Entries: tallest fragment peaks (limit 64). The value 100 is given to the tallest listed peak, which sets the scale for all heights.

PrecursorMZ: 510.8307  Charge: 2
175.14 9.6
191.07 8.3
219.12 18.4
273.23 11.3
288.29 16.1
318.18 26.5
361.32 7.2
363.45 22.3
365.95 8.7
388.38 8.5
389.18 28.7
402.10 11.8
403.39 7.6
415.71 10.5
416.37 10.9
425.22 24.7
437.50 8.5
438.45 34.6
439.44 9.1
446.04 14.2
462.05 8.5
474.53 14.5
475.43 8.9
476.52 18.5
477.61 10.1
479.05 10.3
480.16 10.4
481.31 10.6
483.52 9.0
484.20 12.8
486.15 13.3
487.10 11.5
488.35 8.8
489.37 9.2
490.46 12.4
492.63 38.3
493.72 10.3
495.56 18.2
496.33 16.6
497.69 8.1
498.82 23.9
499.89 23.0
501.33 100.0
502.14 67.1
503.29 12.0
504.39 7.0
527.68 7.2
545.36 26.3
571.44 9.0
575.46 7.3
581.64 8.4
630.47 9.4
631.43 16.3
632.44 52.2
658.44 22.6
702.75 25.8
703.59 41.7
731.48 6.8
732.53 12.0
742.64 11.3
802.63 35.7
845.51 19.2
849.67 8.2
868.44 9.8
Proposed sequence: AFVAGVLPLK[Label:13C(6)], probability 99%
Mods: a heavy SILAC label on K10
Theoretical neutral mass: 1019.6475 Da
Precursor mass error: -0.6 ppm
Intensity explained: 39%
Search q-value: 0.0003
Species: Mus musculus
Neutral mass: 1019.647 Da
Order taken from the database: A1-F2, P8-K10
Assignments: {"y3 +PLK[Label:13C(6)]": 363.45, "y4 +L": 476.52, "y5 +V": 575.46, "y5^2": 288.29, "y6 +G": 632.44, "y7 +A": 703.59, "y8 +V": 802.63, "b2 +AF": 219.12, "b3 +V": 318.18, "b4 +A": 389.18, "b6 +GV": 545.36, "b7 +L": 658.44, "a2": 191.07, "a4": 361.32, "p-H2O^2": 501.33}

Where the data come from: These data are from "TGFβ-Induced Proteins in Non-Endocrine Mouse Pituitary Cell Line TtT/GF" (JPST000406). The origin of the sample is Mus musculus. Sample conditions: strain: TtT/GF; material: cultured cells; silac mix: vehicle (light) and SB431542 TGFβ receptor I inhibitor (heavy); fraction: fraction 15. The protease here was trypsin. Data acquired on LTQ Orbitrap. Fragment m/z values are accurate only to about 0.5.